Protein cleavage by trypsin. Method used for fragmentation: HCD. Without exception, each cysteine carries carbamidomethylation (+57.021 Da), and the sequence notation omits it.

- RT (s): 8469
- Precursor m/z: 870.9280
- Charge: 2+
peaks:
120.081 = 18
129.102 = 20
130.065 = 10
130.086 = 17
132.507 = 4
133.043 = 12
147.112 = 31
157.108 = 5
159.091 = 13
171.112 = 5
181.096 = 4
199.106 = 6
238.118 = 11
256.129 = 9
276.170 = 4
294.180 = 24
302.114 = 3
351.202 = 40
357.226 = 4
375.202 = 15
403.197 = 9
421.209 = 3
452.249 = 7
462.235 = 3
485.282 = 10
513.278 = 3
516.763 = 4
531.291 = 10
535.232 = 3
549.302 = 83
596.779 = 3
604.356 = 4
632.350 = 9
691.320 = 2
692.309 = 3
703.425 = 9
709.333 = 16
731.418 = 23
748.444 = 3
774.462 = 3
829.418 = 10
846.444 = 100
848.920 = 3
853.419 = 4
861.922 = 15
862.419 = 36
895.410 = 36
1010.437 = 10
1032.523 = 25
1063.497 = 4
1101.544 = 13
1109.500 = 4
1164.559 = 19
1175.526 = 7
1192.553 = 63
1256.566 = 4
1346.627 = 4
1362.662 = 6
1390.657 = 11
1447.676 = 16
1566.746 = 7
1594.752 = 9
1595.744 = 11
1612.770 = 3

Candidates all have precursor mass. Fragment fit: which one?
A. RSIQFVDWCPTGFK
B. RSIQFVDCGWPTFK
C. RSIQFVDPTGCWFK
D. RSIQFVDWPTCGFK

Choice A, RSIQFVDWCPTGFK.

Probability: 99%
Ion assignments: y_1 147.11; y_2 294.18; y_3 351.20; y_4 452.25; y_5 549.30; y_6 709.33; y_7 895.41; y_8 1010.44; y_9 1109.50; y_10 1256.57; b_3 357.23; b_4 485.28; b_5 632.35; b_6 731.42; b_7 846.44; b_8 1032.52; b_8 2+ 516.76; b_9 1192.55; b_9 2+ 596.78; b_11 1390.66; b_12 1447.68; b_13 1594.75; y_1-H2O 129.10; y_1-NH3 130.09; y_2-H2O 276.17; y_5-H2O 531.29; y_6-H2O 691.32; y_6-NH3 692.31; y_13-H2O 1566.75; b_7-NH3 829.42; b_9-NH3 1175.53; a_5 604.36; a_6 703.43; a_9 1164.56; a_11 1362.66; precursor-H2O 2+ 861.92; precursor-NH3 2+ 862.42; internal PT-CO 171.11; internal PT-H2O 181.10; internal PT 199.11; internal PTG-H2O 238.12; internal PTG 256.13; internal DW 302.11; internal QFV 375.20; internal PTGF 403.20; imm. F 120.08; imm. C(cam) 133.04; imm. W 159.09; b_13 iso1 1595.74